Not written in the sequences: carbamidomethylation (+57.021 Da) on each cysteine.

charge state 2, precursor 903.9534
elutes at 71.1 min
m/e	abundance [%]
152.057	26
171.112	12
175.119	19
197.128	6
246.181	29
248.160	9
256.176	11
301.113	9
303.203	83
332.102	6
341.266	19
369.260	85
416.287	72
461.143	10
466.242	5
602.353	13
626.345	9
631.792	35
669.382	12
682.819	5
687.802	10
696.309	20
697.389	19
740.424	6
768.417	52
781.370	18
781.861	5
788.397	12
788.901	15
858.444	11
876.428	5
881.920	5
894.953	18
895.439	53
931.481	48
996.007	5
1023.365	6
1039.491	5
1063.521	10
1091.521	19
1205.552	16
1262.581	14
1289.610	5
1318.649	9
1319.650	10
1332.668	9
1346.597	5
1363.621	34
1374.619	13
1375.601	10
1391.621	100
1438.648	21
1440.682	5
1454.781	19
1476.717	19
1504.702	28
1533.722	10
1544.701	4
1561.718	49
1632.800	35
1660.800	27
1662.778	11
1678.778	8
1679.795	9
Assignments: y2 +VK = 246.181; y3 +G = 303.203; y4 +L = 416.287; y6 +GE = 602.353; y8 +CN = 876.428; y9 +Y = 1039.491; y13 = 1438.648; b2 +RV = 256.176; b3 +L = 369.260; b5 +PC = 626.345; b6 +A = 697.389; b7 +A = 768.417; b8 +Y = 931.481; b8 2+ = 466.242; b9 +C = 1091.521; b10 +N = 1205.552; b11 +G = 1262.581; b11 2+ = 631.792; b12 +E = 1391.621; b12 2+ = 696.309; b13 +L = 1504.702; b14 +G = 1561.718; b14 2+ = 781.370; b15 +V = 1660.800; y14-H2O = 1533.722; y15-H2O = 1632.800; b12-NH3 2+ = 687.802; b14-NH3 = 1544.701; a3 = 341.266; a6 = 669.382; a7 = 740.424; a9 = 1063.521; a12 = 1363.621; a13 = 1476.717; parent-H2O 2+ = 894.953; parent-NH3 2+ = 895.439; int(LG) = 171.112; int(NGE) = 301.113; int(CNG) = 332.102; int(CNGE) = 461.143
First choice: RVLPCAAYCNGELGVK (99%)
Modified residues: only the fixed ones; Molecular formula: C77H127N23O23S2; Share of listed intensity explained: 82%; Bond coverage: 13 of 15; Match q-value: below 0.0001

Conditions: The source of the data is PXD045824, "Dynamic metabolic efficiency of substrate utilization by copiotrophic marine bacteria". Species listed for the study: Alteromonas macleodii and Ruegeria pomeroyi DSS-3. The protein sample was treated with trypsin for digestion. What were the spectra measured on? Orbitrap Fusion.